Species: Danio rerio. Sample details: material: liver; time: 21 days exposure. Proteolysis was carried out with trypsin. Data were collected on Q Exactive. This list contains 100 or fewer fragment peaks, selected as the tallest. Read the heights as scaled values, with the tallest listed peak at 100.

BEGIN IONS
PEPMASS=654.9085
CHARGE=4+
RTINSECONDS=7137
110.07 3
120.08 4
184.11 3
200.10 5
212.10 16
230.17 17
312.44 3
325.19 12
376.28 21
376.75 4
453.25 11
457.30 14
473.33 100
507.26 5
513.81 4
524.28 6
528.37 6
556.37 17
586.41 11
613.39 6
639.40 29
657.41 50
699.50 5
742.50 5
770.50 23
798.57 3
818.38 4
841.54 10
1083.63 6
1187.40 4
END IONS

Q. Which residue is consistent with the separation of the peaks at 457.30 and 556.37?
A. A difference of 99.07 is observed; it matches valine (V), residue mass 99.07.

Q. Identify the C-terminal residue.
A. Lysine, written K.

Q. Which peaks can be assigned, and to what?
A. y1 +K[+229.1629] 376.28, y2 +P 473.33, y3 +L 586.41, y4 +L 699.50, y5 +V 798.57, b3 +[+229.1629]-LGG 457.30, b4 +V 556.37, b5 +T 657.41, b6 +I 770.50, b7 +A 841.54, b10 +QGG 1083.63, b5-H2O 639.40, a4 528.37, a6 742.50, internal PN-CO 184.11, internal AQ 200.10, internal PN 212.10, internal LPN 325.19, internal PNIQ 453.25, internal PNIQA 524.28, intact tag 230.17

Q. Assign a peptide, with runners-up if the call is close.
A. [+229.1629]-LGGVTIAQGGVLPNIQAVLLPK[+229.1629]
How sure: near certain
Close rivals: nothing close

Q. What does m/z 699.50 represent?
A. The ion observed at m/z 699.50 is y4. It represents the last 4 residues (LLPK), charge 1+.

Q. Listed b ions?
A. b3, b4, b5, b6, b7 and b10.

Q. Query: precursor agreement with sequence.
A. Using the theoretical m/z of 654.9109, one obtains an error of -3.6 ppm.